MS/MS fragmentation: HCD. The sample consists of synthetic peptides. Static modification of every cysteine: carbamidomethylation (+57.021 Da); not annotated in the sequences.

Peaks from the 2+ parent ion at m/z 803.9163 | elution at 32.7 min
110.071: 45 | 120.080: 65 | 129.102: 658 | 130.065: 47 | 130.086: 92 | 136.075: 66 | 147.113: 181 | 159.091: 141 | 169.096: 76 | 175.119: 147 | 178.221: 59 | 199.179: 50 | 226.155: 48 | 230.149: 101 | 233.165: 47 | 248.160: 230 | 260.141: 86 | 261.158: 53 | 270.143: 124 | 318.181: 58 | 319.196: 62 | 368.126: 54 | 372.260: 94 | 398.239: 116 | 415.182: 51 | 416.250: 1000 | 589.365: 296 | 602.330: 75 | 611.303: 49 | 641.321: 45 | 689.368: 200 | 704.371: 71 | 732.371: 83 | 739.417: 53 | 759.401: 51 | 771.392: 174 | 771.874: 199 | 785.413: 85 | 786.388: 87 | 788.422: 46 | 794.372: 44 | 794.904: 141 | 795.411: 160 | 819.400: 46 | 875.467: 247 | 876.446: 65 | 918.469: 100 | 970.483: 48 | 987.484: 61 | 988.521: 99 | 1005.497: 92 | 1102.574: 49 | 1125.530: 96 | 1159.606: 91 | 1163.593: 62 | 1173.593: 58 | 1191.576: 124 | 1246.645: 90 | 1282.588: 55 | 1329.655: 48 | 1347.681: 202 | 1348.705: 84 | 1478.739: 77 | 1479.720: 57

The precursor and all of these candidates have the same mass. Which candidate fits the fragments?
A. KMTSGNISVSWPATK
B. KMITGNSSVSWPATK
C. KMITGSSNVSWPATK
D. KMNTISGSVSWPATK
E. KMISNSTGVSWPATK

Best fit: A
Ion matches (b and y): 19 for A, 16 for B, 14 for C, 16 for D and 14 for E.

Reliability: 99%
Fragment ions:
m/z 129.102: y(1)-H2O
m/z 130.086: y(1)-NH3
m/z 147.113: y(1)
m/z 159.091: immonium W
m/z 169.096: internal PA
m/z 230.149: y(2)-H2O
m/z 248.160: y(2)
m/z 260.141: b(2)
m/z 270.143: internal PAT
m/z 319.196: y(3)
m/z 398.239: y(4)-H2O
m/z 416.250: y(4)
m/z 602.330: y(5)
m/z 689.368: y(6)
m/z 704.371: a(7)
m/z 732.371: b(7)
m/z 771.392: y(7)-NH3
m/z 788.422: y(7)
m/z 794.904: prec-H2O++
m/z 795.411: prec-NH3++
m/z 819.400: b(8)
m/z 875.467: y(8)
m/z 918.469: b(9)
m/z 987.484: b(10)-H2O
m/z 1005.497: b(10)
m/z 1102.574: y(10)
m/z 1159.606: y(11)
m/z 1163.593: a(11)
m/z 1173.593: b(11)-H2O
m/z 1191.576: b(11)
m/z 1246.645: y(12)
m/z 1329.655: y(13)-H2O
m/z 1347.681: y(13)
m/z 1478.739: y(14)